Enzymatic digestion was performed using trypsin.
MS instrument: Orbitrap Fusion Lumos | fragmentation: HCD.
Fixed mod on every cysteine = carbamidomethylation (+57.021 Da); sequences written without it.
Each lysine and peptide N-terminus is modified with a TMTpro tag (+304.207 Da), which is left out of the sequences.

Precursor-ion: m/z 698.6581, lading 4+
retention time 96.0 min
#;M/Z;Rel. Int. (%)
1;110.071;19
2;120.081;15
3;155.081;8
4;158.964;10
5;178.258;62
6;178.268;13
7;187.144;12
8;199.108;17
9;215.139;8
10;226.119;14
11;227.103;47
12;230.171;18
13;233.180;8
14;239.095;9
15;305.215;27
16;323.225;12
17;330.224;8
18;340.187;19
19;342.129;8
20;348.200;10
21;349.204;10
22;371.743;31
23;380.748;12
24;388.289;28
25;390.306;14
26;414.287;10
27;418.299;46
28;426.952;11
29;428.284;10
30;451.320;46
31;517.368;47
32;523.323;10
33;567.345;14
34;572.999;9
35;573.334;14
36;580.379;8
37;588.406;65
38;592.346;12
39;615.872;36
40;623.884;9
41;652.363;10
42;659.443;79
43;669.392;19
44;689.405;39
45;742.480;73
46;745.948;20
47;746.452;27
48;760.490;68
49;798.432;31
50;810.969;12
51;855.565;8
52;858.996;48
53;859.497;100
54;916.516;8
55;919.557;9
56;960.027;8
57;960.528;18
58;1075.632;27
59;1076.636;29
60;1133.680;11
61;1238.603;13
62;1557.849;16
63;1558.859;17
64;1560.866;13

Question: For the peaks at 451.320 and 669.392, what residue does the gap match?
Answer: Spacing 218.072 -> tryptophan (W) with dioxidation, residue mass 218.069.

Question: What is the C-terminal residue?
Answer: Lysine, K.

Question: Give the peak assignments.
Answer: Imm-F = 120.081; internal TL-CO = 187.144; internal PE-CO = 199.108; internal TL = 215.139; internal PE = 227.103; whole tag = 305.215; internal PEL = 340.187; internal DPE = 342.129; a1 = 390.306; b1 = 418.299; y1 = 451.320; b2 = 517.368; y8+++ = 572.999; y8+++ M+1 = 573.334; internal FK = 580.379; b3 = 588.406; y4++ = 615.872; y2-NH3 = 652.363; b4 = 659.443; y2 = 669.392; y5++ = 689.405; b5-H2O = 742.480; y6++ = 745.948; y6++ M+1 = 746.452; b5 = 760.490; y3 = 798.432; b6-H2O = 855.565; y8++ = 858.996; y9++ = 916.516; internal PELFK = 919.557; y10++ = 960.027; y10++ M+1 = 960.528; b8 = 1075.632; b8 M+1 = 1076.636

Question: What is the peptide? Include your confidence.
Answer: IVAATLSDPELFKEW[Dioxidation]K
Estimated probability: 90%

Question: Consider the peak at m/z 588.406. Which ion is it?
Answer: Assignment for m/z 588.406: b3, i.e. the first 3 residues (IVA), charge 1+.

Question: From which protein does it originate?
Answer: Aspartate aminotransferase, cytoplasmic (Got1, P05201), residues 306 to 321.

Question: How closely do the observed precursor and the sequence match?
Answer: The theoretical m/z is 698.6570, which gives an error of +1.6 ppm.